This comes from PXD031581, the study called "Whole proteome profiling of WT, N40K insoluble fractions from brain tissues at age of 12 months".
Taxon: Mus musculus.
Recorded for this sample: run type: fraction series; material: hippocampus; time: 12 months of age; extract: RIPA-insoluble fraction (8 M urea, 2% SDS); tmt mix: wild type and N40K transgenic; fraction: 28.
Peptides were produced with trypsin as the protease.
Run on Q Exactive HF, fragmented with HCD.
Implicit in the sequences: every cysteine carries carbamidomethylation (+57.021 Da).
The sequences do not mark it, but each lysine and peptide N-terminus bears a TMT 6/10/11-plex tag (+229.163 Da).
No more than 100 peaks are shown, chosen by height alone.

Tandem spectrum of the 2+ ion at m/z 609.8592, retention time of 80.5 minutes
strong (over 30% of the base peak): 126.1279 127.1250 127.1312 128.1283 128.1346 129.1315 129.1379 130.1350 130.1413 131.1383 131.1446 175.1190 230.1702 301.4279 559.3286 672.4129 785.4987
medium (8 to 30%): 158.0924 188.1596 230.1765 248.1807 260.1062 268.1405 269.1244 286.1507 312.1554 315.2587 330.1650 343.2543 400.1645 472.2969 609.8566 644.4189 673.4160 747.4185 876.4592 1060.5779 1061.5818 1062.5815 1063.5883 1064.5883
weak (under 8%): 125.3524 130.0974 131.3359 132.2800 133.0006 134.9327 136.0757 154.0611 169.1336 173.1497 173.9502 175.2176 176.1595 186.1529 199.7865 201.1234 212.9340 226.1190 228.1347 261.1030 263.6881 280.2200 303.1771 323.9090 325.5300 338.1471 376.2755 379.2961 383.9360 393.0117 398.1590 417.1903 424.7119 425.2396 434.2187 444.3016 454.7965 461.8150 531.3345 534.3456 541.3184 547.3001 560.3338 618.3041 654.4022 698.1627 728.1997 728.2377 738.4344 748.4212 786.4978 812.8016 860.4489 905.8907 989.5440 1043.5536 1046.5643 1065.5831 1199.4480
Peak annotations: tag ion = 230.1702; reporter ion = 128.1346; reporter ion = 130.1413; reporter ion = 131.1383; reporter ion = 131.1446; y1+ = 175.1190; reporter ion = 128.1283; reporter ion = 126.1279; reporter ion = 127.1250; b3+ = 559.3286; b4+ = 672.4129; reporter ion = 127.1312; reporter ion = 129.1315; reporter ion = 130.1350; reporter ion = 129.1379; b5+ = 785.4987; a4+ = 644.4189; b2+ = 472.2969; y6+ = 747.4185; y2-NH3+ = 286.1507; b1+ = 343.2543; y7+ = 876.4592; y1-NH3+ = 158.0924; precursor++ = 609.8566; internal MQ = 260.1062; internal ESL-H2O = 312.1554; b4+ M+1 = 673.4160; a1+ = 315.2587; internal ESL = 330.1650; y2+ = 303.1771; b5+ M+1 = 786.4978; b4-H2O+ = 654.4022; a2+ = 444.3016; b3+ M+1 = 560.3338; y4+ = 547.3001; b3-H2O+ = 541.3184; a3+ = 531.3345; y6+ M+1 = 748.4212; internal SL = 201.1234; y3-NH3+ = 417.1903; y3+ = 434.2187
Candidates, best first:
#1 LESLLMQR 99%
Modifications: only the fixed ones | Elemental formula: C50[13C]4H96N13[15N]O15S | Calculated mass: 1217.7005 Da | Explained intensity: 77% | Cleavages seen: 7 of 7 | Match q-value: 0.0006 | Taxon: Mus musculus | Precursor neutral mass: 1217.704 Da | Stretches of unproven order: none